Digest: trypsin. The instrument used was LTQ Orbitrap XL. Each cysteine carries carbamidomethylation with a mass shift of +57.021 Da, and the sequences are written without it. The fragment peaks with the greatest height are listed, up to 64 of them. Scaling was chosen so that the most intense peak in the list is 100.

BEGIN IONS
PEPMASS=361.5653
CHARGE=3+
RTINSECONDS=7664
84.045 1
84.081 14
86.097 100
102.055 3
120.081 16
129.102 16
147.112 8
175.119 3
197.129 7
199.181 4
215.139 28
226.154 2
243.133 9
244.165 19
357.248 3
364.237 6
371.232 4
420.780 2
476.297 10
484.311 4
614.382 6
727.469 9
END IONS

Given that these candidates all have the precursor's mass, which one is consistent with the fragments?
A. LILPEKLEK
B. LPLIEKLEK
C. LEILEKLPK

LEILEKLPK, candidate C. Ion types: b and y; matched: 1 for A, 1 for B and 8 for C.

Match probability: 99%
Annotated peaks:
86.097 → Imm-L/I
215.139 → a2
244.165 → y2
129.102 → y1-18
84.081 → Imm-K-17
476.297 → y8-18^2
727.469 → y6
243.133 → b2
147.112 → y1
614.382 → y5
364.237 → y6^2
484.311 → int ILEK
102.055 → Imm-E
357.248 → y3
226.154 → y2-18
420.780 → y7^2
84.045 → Imm-E-18